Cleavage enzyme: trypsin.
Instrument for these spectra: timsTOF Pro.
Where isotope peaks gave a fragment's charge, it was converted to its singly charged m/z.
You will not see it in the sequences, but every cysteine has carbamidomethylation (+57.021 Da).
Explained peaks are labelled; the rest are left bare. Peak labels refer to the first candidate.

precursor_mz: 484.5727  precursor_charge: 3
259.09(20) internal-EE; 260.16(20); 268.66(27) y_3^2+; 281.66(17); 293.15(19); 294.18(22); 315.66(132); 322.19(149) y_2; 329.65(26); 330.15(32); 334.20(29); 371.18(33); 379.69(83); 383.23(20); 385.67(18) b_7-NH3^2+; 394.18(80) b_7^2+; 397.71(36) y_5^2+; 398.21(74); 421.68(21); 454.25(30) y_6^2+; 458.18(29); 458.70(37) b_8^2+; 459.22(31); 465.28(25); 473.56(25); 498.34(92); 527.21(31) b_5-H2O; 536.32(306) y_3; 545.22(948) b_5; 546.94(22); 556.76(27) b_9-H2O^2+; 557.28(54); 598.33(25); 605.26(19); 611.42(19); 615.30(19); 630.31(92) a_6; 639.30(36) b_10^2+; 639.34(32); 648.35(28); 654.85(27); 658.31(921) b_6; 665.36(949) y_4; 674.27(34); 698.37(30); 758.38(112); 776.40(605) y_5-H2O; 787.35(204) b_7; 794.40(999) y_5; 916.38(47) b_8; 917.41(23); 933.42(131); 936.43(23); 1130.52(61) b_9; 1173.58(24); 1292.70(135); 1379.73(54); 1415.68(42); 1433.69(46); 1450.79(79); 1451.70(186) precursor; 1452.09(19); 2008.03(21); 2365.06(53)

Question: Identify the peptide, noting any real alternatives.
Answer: DDKDAIEEK[+86.0368]FR
Conf.: strong
Alternative assignments: none found

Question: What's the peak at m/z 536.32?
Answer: For m/z 536.32, the assignment is y_3: the last 3 residues (KFR), charge 1+.

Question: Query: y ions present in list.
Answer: y2, y3, y4, y5 and y6.

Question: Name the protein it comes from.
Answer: Lon protease homolog, mitochondrial (Lonp1, Q8CGK3), residues 401 to 411.

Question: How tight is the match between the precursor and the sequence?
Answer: The m/z calculates to 484.5719, so the error is +1.6 ppm.